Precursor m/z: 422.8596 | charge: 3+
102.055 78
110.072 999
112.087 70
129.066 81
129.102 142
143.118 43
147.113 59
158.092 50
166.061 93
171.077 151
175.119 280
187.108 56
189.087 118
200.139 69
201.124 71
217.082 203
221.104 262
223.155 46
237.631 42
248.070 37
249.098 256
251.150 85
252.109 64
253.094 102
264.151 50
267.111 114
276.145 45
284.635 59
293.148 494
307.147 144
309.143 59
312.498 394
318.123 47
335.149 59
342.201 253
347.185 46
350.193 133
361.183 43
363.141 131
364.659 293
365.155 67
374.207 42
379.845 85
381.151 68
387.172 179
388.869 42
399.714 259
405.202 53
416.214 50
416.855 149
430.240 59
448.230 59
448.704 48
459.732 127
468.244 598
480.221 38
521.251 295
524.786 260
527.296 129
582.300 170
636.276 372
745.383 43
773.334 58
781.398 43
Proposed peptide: EHNLHDVSC[Carbamidomethyl]R
Posterior probability: 99%
Alternative assignments: none
Theoretical neutral mass: 1265.5571 Da | Precursor error: -0.1 ppm | Explained intensity: 42% | Backbone bonds with an ion: 8 of 9 | Species: Myxococcus xanthus | Observed mass: 1265.557 Da | Order taken from the database: V7-S8
What each peak is:
y(1)	175.12
y(2)	335.15
y(4)	521.25
y(5)	636.28
y(6)	773.33
y(6)++	387.17
y(9)+++	379.85
b(2)	267.11
b(3)	381.15
y(1)-NH3	158.09
y(2)-NH3	318.12
b(2)-H2O	249.10
b(3)-H2O	363.14
b(5)-H2O++	307.15
b(6)-H2O++	364.66
b(6)-NH3++	365.16
a(1)	102.06
parent-H2O+++	416.86
internal-NLHD	480.22
imm. H	110.07
imm. R-NH3	112.09

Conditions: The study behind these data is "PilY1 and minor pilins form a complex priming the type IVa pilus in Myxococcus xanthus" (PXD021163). Sample species: Myxococcus xanthus DK 1622. Conditions of this sample: strain: DK1622 derivative. The protease used was trypsin. Instrument = Q Exactive.